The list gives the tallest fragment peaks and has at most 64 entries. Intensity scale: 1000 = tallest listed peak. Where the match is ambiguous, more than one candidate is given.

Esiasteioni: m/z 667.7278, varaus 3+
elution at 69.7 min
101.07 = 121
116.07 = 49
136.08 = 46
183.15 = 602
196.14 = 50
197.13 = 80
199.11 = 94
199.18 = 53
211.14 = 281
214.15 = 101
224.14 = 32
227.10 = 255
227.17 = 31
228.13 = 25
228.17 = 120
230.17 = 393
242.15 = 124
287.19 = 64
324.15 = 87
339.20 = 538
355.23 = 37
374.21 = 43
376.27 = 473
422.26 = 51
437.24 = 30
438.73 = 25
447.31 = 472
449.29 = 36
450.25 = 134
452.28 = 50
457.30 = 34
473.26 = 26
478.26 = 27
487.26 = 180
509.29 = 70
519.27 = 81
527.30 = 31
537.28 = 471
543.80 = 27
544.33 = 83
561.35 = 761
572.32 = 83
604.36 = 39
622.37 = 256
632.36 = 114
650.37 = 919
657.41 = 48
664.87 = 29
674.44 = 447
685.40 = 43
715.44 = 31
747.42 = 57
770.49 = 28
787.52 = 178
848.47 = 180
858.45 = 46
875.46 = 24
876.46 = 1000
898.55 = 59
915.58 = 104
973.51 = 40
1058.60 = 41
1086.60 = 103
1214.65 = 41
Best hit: (tmt)-GYSLPEPIQLLNAK(tmt)
Assignment confidence: near certain, 99%
PTMs: a TMT 6/10/11-plex tag on the N-terminus and a TMT 6/10/11-plex tag on K14
Calculated monoisotopic mass: 2000.1712 Da
Precursor error: -4.8 ppm
Matched intensity: 90%
Cleavages seen: 13 of 13
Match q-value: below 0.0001
Residues whose order the peaks leave open: none
Annotated peaks: 876.46 -> b6+, 650.37 -> b4+, 561.35 -> y3+, 183.15 -> int LP-CO, 339.20 -> int PIQ, 376.27 -> y1+, 447.31 -> y2+, 537.28 -> b3+, 674.44 -> y4+, 230.17 -> cleaved tag, 211.14 -> int LP, 622.37 -> a4+, 227.10 -> int PE, 848.47 -> a6+, 787.52 -> y5+, 450.25 -> b2+, 242.15 -> int IQ, 101.07 -> imm(Q), 632.36 -> b4-H2O+, 915.58 -> y6+, 1086.60 -> b8+, 214.15 -> int IQ-CO, 199.11 -> int PE-CO, 324.15 -> int PEP, 544.33 -> y3-NH3+, 519.27 -> b3-H2O+, 509.29 -> a3+, 287.19 -> b1+, 898.55 -> y6-NH3+, 747.42 -> b5+, 199.18 -> int LL-CO, 422.26 -> a2+, 452.28 -> int PIQL, 657.41 -> y4-NH3+, 136.08 -> imm(Y), 858.45 -> b6-H2O+, 1058.60 -> a8+, 1214.65 -> b9+, 973.51 -> b7+, 355.23 -> int IQL, 227.17 -> int LL, 437.24 -> int LPEP, 770.49 -> y5-NH3+, 228.13 -> int LN

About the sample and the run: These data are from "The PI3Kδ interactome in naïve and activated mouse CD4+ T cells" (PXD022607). The biological material was derived from Mus musculus. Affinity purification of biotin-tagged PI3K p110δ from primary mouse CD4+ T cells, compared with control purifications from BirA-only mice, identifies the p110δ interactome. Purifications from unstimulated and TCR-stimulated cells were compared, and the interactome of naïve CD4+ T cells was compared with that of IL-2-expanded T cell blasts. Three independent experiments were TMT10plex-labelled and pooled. Recorded for this sample: material: CD4+ T cell blasts; extract: streptavidin affinity purification; mixed: p110δ-AviTag vs control pull-down, unstimulated vs TCR-stimulated. The enzyme used for digestion was trypsin. These are HCD spectra acquired on Q Exactive Plus.